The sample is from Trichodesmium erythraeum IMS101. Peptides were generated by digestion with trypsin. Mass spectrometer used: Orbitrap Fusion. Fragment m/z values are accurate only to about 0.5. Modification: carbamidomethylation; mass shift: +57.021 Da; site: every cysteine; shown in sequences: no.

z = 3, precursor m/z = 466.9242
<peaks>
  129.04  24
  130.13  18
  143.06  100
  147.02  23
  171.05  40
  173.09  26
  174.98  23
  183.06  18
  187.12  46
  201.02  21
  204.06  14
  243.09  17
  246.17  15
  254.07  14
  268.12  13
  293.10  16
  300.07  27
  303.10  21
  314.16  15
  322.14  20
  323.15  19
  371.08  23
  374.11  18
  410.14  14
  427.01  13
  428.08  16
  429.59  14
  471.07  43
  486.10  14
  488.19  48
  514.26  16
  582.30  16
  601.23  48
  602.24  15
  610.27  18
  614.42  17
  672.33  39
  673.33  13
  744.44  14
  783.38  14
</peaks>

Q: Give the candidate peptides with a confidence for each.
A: GIEAVEQALNAGVK, probability 99%

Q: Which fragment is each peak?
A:
147.02	y1
246.17	y2
303.10	y3
374.11	y4
488.19	y5
601.23	y6
672.33	y7
171.05	b2
300.07	b3
371.08	b4
129.04	y1-18
783.38	y8-17
143.06	a2
602.24	y6 iso1
673.33	y7 iso1

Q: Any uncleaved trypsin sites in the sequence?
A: Missed sites: 0.

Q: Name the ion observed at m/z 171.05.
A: mz=171.05; ion=b2; description=the first 2 residues (GI), charge 1+